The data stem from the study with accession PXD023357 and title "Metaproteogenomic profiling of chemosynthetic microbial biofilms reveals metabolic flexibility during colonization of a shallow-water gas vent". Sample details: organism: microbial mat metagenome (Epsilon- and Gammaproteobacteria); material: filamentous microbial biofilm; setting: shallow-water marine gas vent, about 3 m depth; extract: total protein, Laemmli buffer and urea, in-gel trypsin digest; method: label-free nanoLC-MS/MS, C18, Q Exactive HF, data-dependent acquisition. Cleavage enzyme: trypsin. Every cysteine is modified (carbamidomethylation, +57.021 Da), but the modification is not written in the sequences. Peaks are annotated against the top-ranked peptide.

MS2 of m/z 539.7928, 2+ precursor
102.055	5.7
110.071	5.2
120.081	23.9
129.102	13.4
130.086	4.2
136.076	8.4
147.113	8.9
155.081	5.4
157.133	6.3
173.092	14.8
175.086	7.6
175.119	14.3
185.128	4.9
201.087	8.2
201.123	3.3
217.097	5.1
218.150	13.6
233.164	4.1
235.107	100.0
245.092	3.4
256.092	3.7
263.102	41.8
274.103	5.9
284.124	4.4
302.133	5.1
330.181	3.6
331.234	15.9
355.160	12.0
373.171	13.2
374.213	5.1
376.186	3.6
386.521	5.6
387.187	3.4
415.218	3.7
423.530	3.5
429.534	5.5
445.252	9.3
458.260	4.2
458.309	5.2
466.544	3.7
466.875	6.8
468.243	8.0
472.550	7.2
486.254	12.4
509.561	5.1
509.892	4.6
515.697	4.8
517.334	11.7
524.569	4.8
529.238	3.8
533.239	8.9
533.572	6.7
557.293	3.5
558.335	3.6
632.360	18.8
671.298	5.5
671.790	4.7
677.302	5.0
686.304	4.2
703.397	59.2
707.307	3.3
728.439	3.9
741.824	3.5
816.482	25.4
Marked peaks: 147.11 -> y1+ +K, 218.15 -> y2+ +A, 331.23 -> y3+ +I, 517.33 -> y5+ +SV, 632.36 -> y6+ +D, 703.40 -> y7+ +A, 816.48 -> y8+ +I, 263.10 -> b2+ +DF, 376.19 -> b3+ +I, 129.10 -> y1-H2O+, 130.09 -> y1-NH3+, 201.12 -> y2-NH3+, 245.09 -> b2-H2O+, 235.11 -> a2+, 157.13 -> int(IA-CO), 185.13 -> int(IA), 256.09 -> int(ADS-H2O), 274.10 -> int(ADS), 284.12 -> int(DSV-H2O), 302.13 -> int(DSV), 373.17 -> int(ADSV), 387.19 -> int(IADS), 415.22 -> int(DSVI), 120.08 -> immonium F
ID: DFIADSVIAK
Confidence in the match: very strong, 99%
Formula: C49H79N11O16; Calculated monoisotopic mass: 1077.5706 Da; Intensity explained: 62%; Order not shown by the fragments: D1-F2, S6-V7